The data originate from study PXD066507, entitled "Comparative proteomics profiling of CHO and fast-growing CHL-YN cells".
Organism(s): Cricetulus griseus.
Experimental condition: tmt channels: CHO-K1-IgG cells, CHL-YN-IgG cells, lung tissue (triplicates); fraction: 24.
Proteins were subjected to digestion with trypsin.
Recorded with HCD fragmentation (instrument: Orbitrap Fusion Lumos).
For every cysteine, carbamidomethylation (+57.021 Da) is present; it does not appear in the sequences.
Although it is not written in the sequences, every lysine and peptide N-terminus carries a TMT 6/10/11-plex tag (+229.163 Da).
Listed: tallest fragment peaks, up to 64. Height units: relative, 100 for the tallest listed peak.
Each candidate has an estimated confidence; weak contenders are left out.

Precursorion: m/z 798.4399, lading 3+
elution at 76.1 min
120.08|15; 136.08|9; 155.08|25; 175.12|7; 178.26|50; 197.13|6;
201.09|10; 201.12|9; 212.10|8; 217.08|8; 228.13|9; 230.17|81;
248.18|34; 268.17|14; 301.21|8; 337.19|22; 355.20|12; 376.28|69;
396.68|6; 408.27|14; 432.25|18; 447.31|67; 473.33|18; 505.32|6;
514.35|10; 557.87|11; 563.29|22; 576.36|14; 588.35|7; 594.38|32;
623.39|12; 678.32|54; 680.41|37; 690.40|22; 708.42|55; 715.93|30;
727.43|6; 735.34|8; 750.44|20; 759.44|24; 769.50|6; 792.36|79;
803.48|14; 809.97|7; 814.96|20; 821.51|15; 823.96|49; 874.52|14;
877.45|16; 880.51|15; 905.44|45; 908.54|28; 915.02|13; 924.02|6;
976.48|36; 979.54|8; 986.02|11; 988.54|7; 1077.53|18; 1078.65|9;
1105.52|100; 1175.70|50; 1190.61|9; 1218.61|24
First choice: AMMN[Deamidated]GGLAEIPGLSINFAK (0.99)
PTMs: deamidation on N4; Precursor mass error: +3.3 ppm; Share of listed intensity explained: 63%; Residues the ladder does not order: G12-L13
Assignments:
| m/z | ion |
|---|---|
| 120.08 | imm. F |
| 155.08 | PG internal |
| 201.09 | AE internal |
| 201.12 | LS internal |
| 228.13 | IN internal |
| 230.17 | intact tag |
| 268.17 | IPG internal |
| 301.21 | b1 |
| 355.20 | PGLS internal |
| 376.28 | y1 |
| 432.25 | b2 |
| 447.31 | y2 |
| 563.29 | b3 |
| 588.35 | y9^2 |
| 594.38 | y3 |
| 678.32 | b4 |
| 708.42 | y4 |
| 735.34 | b5 |
| 792.36 | b6 |
| 821.51 | y5 |
| 877.45 | a7 |
| 905.44 | b7 |
| 908.54 | y6 |
| 976.48 | b8 |
| 1077.53 | a9 |
| 1078.65 | y8 |
| 1105.52 | b9 |
| 1175.70 | y9 |
| 1190.61 | a10 |
| 1218.61 | b10 |